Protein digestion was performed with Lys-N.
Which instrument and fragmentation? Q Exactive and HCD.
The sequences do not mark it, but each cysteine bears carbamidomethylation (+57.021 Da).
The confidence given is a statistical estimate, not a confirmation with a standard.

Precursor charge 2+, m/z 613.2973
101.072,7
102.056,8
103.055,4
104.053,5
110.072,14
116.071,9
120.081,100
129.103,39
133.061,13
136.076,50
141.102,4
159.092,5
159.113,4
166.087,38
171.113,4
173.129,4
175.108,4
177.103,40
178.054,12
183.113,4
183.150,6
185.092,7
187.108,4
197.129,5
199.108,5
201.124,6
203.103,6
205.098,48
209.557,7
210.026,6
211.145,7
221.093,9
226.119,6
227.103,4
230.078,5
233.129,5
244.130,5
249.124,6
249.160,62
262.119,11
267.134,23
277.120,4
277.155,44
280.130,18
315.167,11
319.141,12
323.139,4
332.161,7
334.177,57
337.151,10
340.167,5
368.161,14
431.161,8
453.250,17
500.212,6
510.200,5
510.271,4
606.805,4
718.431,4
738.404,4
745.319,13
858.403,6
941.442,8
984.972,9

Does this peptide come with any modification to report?
No modifications to list.

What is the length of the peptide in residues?
Its length is 11 residues.

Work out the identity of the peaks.
mz,ion
166.087,y1 +F
267.134,y2 +T
244.130,b2 +KD
315.167,b3 +A
745.319,b7
858.403,b8 +L
249.124,y2-H2O
226.119,b2-H2O
227.103,b2-NH3
941.442,b9-H2O
431.161,internal PMSD
104.053,immonium M
120.081,immonium F

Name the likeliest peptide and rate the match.
KDAPMSDLTTF, 90%

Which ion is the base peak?
m/z 120.081, ion immonium F, the immonium ion of phenylalanine.

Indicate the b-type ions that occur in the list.
b2, b3, b7 and b8.

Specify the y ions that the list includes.
y1 and y2.